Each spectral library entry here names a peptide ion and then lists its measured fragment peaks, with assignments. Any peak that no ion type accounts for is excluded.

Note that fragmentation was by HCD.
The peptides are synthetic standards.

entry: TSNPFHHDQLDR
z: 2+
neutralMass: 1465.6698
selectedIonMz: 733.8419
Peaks
mz 783.375 abund 100 <y6>, mz 920.433 abund 56 <y7>, mz 175.119 abund 54 <y1>, mz 531.290 abund 46 <y4>
mz 646.314 abund 43 <y5>, mz 460.720 abund 37 <y7++>, mz 110.071 abund 35 <immonium H>, mz 1164.559 abund 30 <y9>
mz 582.782 abund 30 <y9++>, mz 1067.496 abund 18 <y8>, mz 392.189 abund 15 <y6++>, mz 189.087 abund 12 <b2>
mz 303.129 abund 10 <b3>, mz 639.801 abund 10 <y10++>, mz 382.184 abund 10 <internal-PFH>, mz 766.352 abund 9 <y6-NH3>
mz 161.092 abund 8 <a2>, mz 275.125 abund 8 <internal-HH>, mz 534.251 abund 8 <y8++>, mz 631.285 abund 7 <y10-NH3++>
mz 513.279 abund 7 <y4-H2O>, mz 403.230 abund 6 <y3>, mz 285.121 abund 6 <b3-H2O>, mz 400.183 abund 6 <b4>
mz 290.146 abund 6 <y2>, mz 359.173 abund 6 <internal-NPF>, mz 514.267 abund 5 <y4-NH3>, mz 903.409 abund 5 <y7-NH3>
END
Confidence: 0.99

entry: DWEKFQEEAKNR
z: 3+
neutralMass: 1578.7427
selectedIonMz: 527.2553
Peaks
mz 639.826 abund 100 <y10++>, mz 274.119 abund 96 <a2>, mz 575.305 abund 61 <y9++>, mz 630.820 abund 42 <y10-H2O++>
mz 511.257 abund 40 <y8++>, mz 488.295 abund 38 <y4>, mz 302.114 abund 36 <b2>, mz 521.582 abund 31 <p-NH3+++>
mz 488.913 abund 30 <y11+++>, mz 617.337 abund 29 <y5>, mz 746.380 abund 29 <y6>, mz 244.651 abund 19 <y4++>
mz 417.257 abund 19 <y3>, mz 284.103 abund 18 <b2-H2O>, mz 1021.507 abund 17 <y8>, mz 289.162 abund 15 <y2>
mz 874.438 abund 13 <y7>, mz 300.166 abund 12 <y5-H2O++>, mz 566.793 abund 12 <y9-NH3++>, mz 521.252 abund 12 <p-H2O+++>
mz 429.211 abund 10 <y7-NH3++>, mz 120.081 abund 9 <immonium F>, mz 159.092 abund 8 <immonium W>, mz 175.119 abund 8 <y1>
mz 431.156 abund 7 <b3>
END
Confidence: 0.99